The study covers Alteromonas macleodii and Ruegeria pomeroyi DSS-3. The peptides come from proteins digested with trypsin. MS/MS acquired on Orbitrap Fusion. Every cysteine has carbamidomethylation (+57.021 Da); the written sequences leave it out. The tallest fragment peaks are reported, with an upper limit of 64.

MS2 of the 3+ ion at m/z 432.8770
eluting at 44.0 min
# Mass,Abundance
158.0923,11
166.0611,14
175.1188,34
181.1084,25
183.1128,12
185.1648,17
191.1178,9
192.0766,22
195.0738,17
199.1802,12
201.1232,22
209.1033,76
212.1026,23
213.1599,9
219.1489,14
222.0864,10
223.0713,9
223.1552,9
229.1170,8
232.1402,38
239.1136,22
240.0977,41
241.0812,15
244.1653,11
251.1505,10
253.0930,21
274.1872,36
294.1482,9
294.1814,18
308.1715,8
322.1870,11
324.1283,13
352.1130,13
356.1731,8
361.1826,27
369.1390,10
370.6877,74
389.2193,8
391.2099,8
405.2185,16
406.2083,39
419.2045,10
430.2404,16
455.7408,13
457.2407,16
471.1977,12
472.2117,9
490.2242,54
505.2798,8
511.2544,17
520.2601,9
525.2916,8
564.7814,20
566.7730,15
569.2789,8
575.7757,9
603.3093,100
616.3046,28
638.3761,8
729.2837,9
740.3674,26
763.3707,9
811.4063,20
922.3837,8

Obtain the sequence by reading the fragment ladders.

With a charge of 3+, the precursor at m/z 432.8770 amounts to 1295.609 Da as a neutral molecule.

Series: y; read from: C-terminus; start: water plus a proton (19.018):
y1 175.1188: +156.1010 = R
y2 232.1402: +57.0214 = G
y3 361.1826: +129.0424 = E
y4 490.2242: +129.0416 = E
y5 603.3093: +113.0851 = L/I
y6 740.3674: +137.0581 = H
y7 811.4063: +71.0389 = A
From: last y ion; to: whole peptide (MH+); difference: 485.21 = a stretch of undetermined residues

Result: (485.21 Da)AHLEEGR, incomplete where a mass is shown. L is written for L/I.

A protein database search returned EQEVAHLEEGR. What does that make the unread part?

485.21 = EQEV (calculated 485.212)
Its calculated mass is 1295.611 Da, and the precursor gives 1295.609.

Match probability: 0.99
Ion assignments: 175.1188 (y1+), 232.1402 (y2+), 361.1826 (y3+), 490.2242 (y4+), 603.3093 (y5+), 740.3674 (y6+), 370.6877 (y6++), 811.4063 (y7+), 406.2083 (y7++), 455.7408 (y8++), 520.2601 (y9++), 158.0923 (y1-NH3+), 472.2117 (y4-H2O+), 511.2544 (y9-H2O++), 575.7757 (y10-NH3++), 240.0977 (b2-H2O+), 241.0812 (b2-NH3+), 369.1390 (b3-H2O+), 181.1084 (internal AH-CO), 201.1232 (internal EV-CO), 209.1033 (internal AH), 223.1552 (internal HL-CO), 229.1170 (internal EV), 251.1505 (internal HL), 308.1715 (internal VAH), 322.1870 (internal AHL)
Probably co-isolated: FAHDEEM(+15.99)QFK (3+, m/z 433.19): 294.1814 (y2+), 356.1731 (b3+), 471.1977 (b4+), 569.2789 (y4+), 729.2837 (b6+)